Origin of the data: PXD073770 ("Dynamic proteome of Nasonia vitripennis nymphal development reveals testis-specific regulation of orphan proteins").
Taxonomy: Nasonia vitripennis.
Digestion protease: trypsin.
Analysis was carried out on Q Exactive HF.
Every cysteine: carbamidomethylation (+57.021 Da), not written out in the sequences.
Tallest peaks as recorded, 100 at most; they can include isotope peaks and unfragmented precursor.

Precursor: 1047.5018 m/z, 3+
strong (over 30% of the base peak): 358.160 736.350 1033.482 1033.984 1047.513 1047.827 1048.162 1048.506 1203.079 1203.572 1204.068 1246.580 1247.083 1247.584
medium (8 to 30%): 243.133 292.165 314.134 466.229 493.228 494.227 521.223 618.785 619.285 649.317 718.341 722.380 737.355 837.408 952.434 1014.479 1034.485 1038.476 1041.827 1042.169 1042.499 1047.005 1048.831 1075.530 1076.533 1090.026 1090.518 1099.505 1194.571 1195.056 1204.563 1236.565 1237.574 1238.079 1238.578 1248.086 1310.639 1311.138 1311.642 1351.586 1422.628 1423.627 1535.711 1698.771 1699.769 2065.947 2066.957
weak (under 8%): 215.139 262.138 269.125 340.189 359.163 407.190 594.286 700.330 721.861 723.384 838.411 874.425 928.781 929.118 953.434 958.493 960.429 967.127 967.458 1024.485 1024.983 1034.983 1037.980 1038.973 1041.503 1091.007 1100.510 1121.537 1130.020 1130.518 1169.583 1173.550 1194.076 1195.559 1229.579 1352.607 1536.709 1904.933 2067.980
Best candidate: IEDYKSPELPGNVYLADHFDDKQGFDK (confidence 99%)
Modifications: none; Molecular formula: C142H206N34O47; Monoisotopic mass: 3139.4775 Da; Precursor mass error: +1.9 ppm; Intensity explained: 68%; Backbone bonds with an ion: 19 of 26; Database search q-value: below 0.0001; From protein: Calnexin (100124226, A0A7M7QIR3); Organism: Nasonia vitripennis; Residues the ladder does not order: I1-E2, P7-E8, P10-V13, G24-F25, D26-K27
Ions assigned:
215.139: a2
243.133: b2
262.138: y2
269.125: int. PGN
292.165: int. YK
314.134: int. SPE
358.160: b3
359.163: b3 isotope
407.190: int. DYK
466.229: y4
493.228: a4
494.227: a4 isotope
521.223: b4
594.286: y5
618.785: y10++
619.285: y10++ isotope
649.317: b5
718.341: b6-H2O
721.861: b13++
722.380: y6
723.384: y6 isotope
736.350: b6
737.355: b6 isotope
837.408: y7
838.411: y7 isotope
952.434: y8
953.434: y8 isotope
1024.485: y18-H2O++
1024.983: y18-H2O++ isotope
1033.482: y18++
1033.984: y18++ isotope
1034.485: y18++ 2nd isotope
1034.983: y18++ 3rd isotope
1041.503: precursor-H2O+++
1075.530: b9
1076.533: b9 isotope
1090.026: y19++
1099.505: y9
1100.510: y9 isotope
1194.076: y21-H2O++
1194.571: y21-H2O++ isotope
1203.079: y21++
1203.572: y21++ isotope
1204.068: y21++ 2nd isotope
1204.563: y21++ 3rd isotope
1236.565: y10
1237.574: y22-H2O++
1238.079: y22-H2O++ isotope
1238.578: y22-H2O++ 2nd isotope
1246.580: y22++
1247.083: y22++ isotope
1247.584: y22++ 2nd isotope
1248.086: y22++ 3rd isotope
1310.639: y23++
1311.138: y23++ isotope
1311.642: y23++ 2nd isotope
1351.586: y11
1422.628: y12
1423.627: y12 isotope
1535.711: y13
1536.709: y13 isotope
1698.771: y14
1699.769: y14 isotope
1904.933: b17
2065.947: y18
2066.957: y18 isotope